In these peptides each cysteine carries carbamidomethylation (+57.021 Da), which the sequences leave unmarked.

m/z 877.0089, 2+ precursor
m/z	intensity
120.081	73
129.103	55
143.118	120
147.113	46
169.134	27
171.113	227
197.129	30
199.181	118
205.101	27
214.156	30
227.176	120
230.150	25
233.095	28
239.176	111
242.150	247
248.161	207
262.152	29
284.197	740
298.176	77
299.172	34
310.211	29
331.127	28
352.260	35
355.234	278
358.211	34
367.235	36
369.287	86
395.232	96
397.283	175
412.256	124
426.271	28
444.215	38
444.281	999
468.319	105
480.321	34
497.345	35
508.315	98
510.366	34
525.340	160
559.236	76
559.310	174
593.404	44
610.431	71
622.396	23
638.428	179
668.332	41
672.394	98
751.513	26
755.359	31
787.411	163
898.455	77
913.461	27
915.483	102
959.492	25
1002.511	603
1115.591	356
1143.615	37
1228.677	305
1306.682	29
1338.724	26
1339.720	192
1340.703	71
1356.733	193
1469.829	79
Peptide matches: {"GILIQLISQDIDPVTK": "high, 99%"}
Intensity explained: 85%; From protein: Lipoxygenase (LOC101263024, A0A3Q7GDK8); Observed mass: 1752.003 Da
Marked peaks:
120.081	73	?
129.103	55	y1-18
143.118	120	a2
147.113	46	y1
169.134	27	PV-28 internal
171.113	227	b2
197.129	30	PV internal
199.181	118	IL-28 internal
205.101	27	?
214.156	30	IQ-28 internal
227.176	120	IL internal
230.150	25	y2-18
233.095	28	?
239.176	111	?
242.150	247	IQ internal
248.161	207	y2
262.152	29	?
284.197	740	b3
298.176	77	PVT internal
299.172	34	?
310.211	29	?
331.127	28	SQD internal
352.260	35	?
355.234	278	LIQ internal
358.211	34	?
367.235	36	?
369.287	86	a4
395.232	96	?
397.283	175	b4
412.256	124	?
426.271	28	y4-18
444.215	38	?
444.281	999	y4
468.319	105	ILIQ internal
480.321	34	?
497.345	35	a5
508.315	98	b5-17
510.366	34	?
525.340	160	b5
559.236	76	?
559.310	174	y5
593.404	44	?
610.431	71	a6
622.396	23	?
638.428	179	b6
668.332	41	?
672.394	98	y6
751.513	26	b7
755.359	31	?
787.411	163	y7
898.455	77	y8-17
913.461	27	?
915.483	102	y8
959.492	25	?
1002.511	603	y9
1115.591	356	y10
1143.615	37	?
1228.677	305	y11
1306.682	29	?
1338.724	26	y12-18
1339.720	192	y12-17
1340.703	71	?
1356.733	193	y12
1469.829	79	y13

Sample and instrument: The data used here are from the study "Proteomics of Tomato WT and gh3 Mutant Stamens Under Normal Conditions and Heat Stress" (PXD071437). The sample was taken from Solanum lycopersicum. Sample conditions: strain: Micro-Tom; material: stamens from 10 mm floral buds. Proteolysis: trypsin. Data acquired on Q Exactive.